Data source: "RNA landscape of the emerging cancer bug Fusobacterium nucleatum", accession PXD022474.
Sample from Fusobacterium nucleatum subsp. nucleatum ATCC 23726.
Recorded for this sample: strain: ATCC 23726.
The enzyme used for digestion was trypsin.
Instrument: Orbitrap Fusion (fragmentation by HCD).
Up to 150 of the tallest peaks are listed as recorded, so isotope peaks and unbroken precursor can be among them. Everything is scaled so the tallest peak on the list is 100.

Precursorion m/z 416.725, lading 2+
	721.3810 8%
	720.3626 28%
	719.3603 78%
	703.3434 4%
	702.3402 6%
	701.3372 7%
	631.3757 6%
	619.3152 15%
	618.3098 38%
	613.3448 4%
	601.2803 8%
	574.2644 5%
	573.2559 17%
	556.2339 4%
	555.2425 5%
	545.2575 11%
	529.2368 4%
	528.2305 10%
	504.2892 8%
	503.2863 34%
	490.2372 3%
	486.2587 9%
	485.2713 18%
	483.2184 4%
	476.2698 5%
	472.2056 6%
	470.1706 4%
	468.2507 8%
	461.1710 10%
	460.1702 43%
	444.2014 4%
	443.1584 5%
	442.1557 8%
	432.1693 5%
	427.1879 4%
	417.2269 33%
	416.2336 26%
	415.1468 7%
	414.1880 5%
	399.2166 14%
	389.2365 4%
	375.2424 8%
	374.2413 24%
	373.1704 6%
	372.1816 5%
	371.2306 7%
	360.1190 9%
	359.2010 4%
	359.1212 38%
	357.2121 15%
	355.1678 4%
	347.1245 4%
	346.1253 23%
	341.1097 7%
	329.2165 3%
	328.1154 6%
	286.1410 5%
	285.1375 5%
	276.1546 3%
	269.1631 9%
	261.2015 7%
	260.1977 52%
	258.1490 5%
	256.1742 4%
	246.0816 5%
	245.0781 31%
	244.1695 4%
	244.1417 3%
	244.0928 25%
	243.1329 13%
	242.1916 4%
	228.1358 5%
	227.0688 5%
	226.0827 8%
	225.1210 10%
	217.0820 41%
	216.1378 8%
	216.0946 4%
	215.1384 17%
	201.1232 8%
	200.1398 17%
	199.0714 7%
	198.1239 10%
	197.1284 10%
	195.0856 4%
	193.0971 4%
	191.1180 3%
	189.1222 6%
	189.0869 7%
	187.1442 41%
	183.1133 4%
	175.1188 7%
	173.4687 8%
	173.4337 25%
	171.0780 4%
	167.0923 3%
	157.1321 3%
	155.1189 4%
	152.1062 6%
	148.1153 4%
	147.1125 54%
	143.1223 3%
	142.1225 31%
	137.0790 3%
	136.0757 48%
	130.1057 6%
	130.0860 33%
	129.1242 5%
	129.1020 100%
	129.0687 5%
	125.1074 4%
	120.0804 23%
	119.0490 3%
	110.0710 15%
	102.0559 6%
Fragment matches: 147.1125 y1 | 260.1977 y2 | 374.2413 y3 | 503.2863 y4 | 618.3098 y5 | 719.3603 y6 | 215.1384 b2 | 573.2559 b5 | 129.1020 y1-18 | 130.0860 y1-17 | 357.2121 y3-17 | 485.2713 y4-18 | 486.2587 y4-17 | 601.2803 y5-17 | 701.3372 y6-18 | 197.1284 b2-18 | 555.2425 b5-18 | 556.2339 b5-17 | 187.1442 a2 | 545.2575 a5 | 328.1154 internal TDE-18 | 341.1097 internal DEN-18 | 346.1253 internal TDE | 359.1212 internal DEN | 460.1702 internal TDEN | 472.2056 internal DENL | 102.0559 imm E | 130.1057 y1-18 iso1 | 148.1153 y1 iso1 | 261.2015 y2 iso1 | 375.2424 y3 iso1 | 461.1710 internal TDEN iso1 | 504.2892 y4 iso1 | 574.2644 b5 iso1 | 619.3152 y5 iso1 | 702.3402 y6-18 iso1 | 703.3434 y6-18 iso2 | 720.3626 y6 iso1
Ranking:
1. ITDENLK (confidence 0.98)
Monoisotopic mass: 831.4338 Da | Backbone bonds with an ion: 6 of 6 | Source protein: 2-hydroxyglutaryl-CoA dehydratase D-component (hgdB, D5RC19) | Position in protein: 158-164 | Protein's organism: Fusobacterium nucleatum | Measured neutral mass: 831.435 Da | Order not fixed by the main ion series: none